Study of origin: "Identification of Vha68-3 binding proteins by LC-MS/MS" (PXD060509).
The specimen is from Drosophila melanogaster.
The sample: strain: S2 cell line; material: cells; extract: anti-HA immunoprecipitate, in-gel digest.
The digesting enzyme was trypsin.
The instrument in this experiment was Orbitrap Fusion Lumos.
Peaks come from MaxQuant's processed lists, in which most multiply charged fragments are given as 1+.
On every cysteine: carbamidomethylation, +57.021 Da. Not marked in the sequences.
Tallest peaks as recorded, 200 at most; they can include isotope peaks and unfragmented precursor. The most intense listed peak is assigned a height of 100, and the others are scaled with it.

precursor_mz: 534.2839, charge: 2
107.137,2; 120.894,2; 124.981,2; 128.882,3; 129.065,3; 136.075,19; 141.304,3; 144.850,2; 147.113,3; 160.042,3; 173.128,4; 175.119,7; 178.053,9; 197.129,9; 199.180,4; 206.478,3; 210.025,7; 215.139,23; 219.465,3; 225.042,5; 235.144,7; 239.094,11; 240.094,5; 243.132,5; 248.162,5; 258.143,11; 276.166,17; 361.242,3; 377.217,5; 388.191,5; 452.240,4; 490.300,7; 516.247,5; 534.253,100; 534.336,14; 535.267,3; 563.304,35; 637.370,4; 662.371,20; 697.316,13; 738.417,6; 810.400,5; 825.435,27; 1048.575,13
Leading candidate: EIYVSDLTK
Reliability: 99%
Chemical formula: C48H78N10O17; Precursor error: -1.3 ppm; Bond coverage: 6 of 8; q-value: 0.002; Measured neutral mass: 1066.553 Da; Residues the ladder does not order: E1-I2, S5-D6
Peak annotations:
m/z 136.075: immonium Y
m/z 147.113: y1
m/z 215.139: a2
m/z 243.132: b2
m/z 248.162: y2
m/z 361.242: y3
m/z 388.191: b3-H2O
m/z 563.304: y5
m/z 662.371: y6
m/z 825.435: y7